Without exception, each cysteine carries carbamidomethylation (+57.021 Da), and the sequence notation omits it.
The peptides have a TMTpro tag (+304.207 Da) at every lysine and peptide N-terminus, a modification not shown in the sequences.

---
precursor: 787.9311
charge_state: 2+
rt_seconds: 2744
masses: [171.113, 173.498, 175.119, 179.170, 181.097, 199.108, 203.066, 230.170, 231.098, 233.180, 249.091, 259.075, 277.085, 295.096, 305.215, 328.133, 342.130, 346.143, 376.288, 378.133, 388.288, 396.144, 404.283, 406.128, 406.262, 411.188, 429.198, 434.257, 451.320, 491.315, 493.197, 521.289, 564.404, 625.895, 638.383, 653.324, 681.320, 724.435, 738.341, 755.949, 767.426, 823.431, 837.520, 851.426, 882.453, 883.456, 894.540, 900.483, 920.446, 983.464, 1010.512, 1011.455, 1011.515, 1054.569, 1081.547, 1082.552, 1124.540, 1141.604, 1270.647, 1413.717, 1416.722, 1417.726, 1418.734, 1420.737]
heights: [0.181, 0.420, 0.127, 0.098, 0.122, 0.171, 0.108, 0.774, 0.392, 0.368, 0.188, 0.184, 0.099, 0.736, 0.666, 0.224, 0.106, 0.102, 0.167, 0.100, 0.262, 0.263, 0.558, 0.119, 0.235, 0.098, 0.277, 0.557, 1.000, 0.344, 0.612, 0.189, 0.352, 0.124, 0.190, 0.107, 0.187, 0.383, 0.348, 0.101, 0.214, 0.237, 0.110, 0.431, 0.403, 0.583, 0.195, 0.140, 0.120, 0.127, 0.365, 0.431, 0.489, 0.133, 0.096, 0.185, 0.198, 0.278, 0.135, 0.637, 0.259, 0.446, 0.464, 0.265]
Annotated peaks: whole tag (305.215); a1 (406.262); b1 (434.257); y1 (451.320); b2 (521.289); y2 (564.404); a3 (653.324); b3 (681.320); y3 (724.435); b4 (738.341); a5 (823.431); y4 (837.520); b5 (851.426); y5 (894.540); a6 (983.464); b6 (1011.455); y6 (1054.569); b7 (1124.540); y7 (1141.604)
Sequence: ESCGLCLK, very high
Modified residues: only the fixed ones; Formula: C54[13C]14H117N13[15N]4O20S2; Calculated mass: 1573.8453 Da; Mass error: +1.5 ppm; Matched intensity: 33%; Backbone bonds with an ion: 7 of 7; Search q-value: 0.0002; Stretches of unproven order: none

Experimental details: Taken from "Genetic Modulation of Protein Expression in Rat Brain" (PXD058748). Sample source (organism): Rattus norvegicus. The sample: material: whole brain. Protease used: trypsin. How were the spectra acquired? On Orbitrap Fusion, using HCD.